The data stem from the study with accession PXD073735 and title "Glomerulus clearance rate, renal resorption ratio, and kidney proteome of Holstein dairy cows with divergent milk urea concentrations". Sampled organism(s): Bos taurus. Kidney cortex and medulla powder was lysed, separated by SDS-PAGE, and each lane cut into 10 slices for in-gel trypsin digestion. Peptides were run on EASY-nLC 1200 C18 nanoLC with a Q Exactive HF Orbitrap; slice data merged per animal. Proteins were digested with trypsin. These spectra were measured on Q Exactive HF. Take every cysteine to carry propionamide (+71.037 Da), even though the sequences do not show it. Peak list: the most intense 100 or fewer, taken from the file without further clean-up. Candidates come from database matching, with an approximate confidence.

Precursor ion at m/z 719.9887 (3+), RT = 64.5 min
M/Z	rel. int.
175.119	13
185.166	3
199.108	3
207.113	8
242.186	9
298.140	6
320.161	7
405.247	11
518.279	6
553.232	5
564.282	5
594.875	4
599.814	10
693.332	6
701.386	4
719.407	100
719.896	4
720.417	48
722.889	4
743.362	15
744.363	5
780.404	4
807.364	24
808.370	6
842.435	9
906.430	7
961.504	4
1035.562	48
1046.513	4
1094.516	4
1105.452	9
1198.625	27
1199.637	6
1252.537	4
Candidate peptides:
1. APEAWDYSQGFVNEEM[Oxidation]IR: 90%
PTMs: oxidation on M16 | Molecular formula: C95H136N24O32S | Monoisotopic mass: 2156.9473 Da | Precursor error: -1.4 ppm | Intensity explained: 21% | Backbone bonds with an ion: 7 of 17 | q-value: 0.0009 | Source protein: NADH-cytochrome b5 reductase 3 (CYB5R3, P07514) | Taxon: Bos taurus
Ions assigned: {"175.119": "y1", "298.140": "b3", "564.282": "y4", "693.332": "y5", "807.364": "y6", "808.370": "y6 13C", "842.435": "y7-CH4SO", "906.430": "y7", "1105.452": "b10", "1252.537": "b11"}